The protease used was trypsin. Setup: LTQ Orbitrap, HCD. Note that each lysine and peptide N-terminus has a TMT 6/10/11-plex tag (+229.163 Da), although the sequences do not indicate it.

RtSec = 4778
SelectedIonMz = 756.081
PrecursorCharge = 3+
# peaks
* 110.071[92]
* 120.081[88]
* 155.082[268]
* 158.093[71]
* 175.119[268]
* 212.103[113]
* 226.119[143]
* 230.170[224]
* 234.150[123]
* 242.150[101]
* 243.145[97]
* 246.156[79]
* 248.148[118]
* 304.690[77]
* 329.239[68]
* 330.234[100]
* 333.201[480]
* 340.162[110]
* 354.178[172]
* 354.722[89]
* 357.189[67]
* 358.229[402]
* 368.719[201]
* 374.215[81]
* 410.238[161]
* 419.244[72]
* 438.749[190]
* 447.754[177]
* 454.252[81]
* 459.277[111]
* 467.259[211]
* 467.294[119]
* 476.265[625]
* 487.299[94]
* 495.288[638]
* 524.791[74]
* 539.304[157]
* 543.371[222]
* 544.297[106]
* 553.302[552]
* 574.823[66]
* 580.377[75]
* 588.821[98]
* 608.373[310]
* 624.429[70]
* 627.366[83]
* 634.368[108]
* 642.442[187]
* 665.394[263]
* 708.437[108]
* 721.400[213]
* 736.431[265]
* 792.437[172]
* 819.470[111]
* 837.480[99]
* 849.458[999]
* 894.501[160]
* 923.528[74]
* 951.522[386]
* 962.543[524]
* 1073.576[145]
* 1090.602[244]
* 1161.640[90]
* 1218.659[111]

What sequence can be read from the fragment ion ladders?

Precursor m/z 756.081 at 3+ works out to 2265.221 Da neutral mass.

y ladder, read from the C-terminal end, beginning with water plus a proton (19.018):
y1 175.119: +156.101 = R
y2 246.156: +71.037 = A
y3 374.215: +128.059 = Q
y4 487.299: +113.084 = L/I
y5 634.368: +147.069 = F
y6 721.400: +87.032 = S
y7 792.437: +71.037 = A
y8 849.458: +57.021 = G
y9 962.543: +113.085 = L/I
y10 1090.602: +128.059 = Q
y11 1161.640: +71.038 = A
y12 1218.659: +57.019 = G
Delta mass, final y ion to intact peptide (MH+): 1047.57 = an open gap

From a start of one proton (1.007), the b ions read from the N-terminal end:
b1 358.229: +357.222 = Q with the terminal +229.16
b2 495.288: +137.059 = H
b3 608.373: +113.085 = L/I
b4 665.394: +57.021 = G
b5 736.431: +71.037 = A
b6 837.480: +101.049 = T
b7 894.501: +57.021 = G
b8 951.522: +57.021 = G

Between the cleavages of b 951.522 and y 1218.659, by the precursor mass: 97.05 = P

We match the spectrum to QHLGATGGPGAQLGASFLQAR, calculated mass 2265.218 Da. These steps cannot tell L from I.

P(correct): 0.99
Peak identities:
110.071	immonium H
120.081	immonium F
155.082	int GP
158.093	y1-NH3
175.119	y1
212.103	int GGP
226.119	int PGA
230.170	intact tag
242.150	int QL
246.156	y2
248.148	b2++
304.690	b3++
330.234	a1
333.201	b4++
354.178	int PGAQ
357.189	y3-NH3
358.229	b1
368.719	b5++
374.215	y3
410.238	b6-H2O++
419.244	b6++
438.749	b7-H2O++
447.754	b7++
467.259	b8-H2O++
467.294	a2
476.265	b8++
487.299	y4
495.288	b2
524.791	b9++
544.297	b10-H2O++
553.302	b10++
580.377	a3
588.821	b11++
608.373	b3
634.368	y5
665.394	b4
708.437	a5
721.400	y6
736.431	b5
792.437	y7
819.470	b6-H2O
837.480	b6
849.458	y8
894.501	b7
923.528	a8
951.522	b8
962.543	y9
1073.576	y10-NH3
1090.602	y10
1161.640	y11
1218.659	y12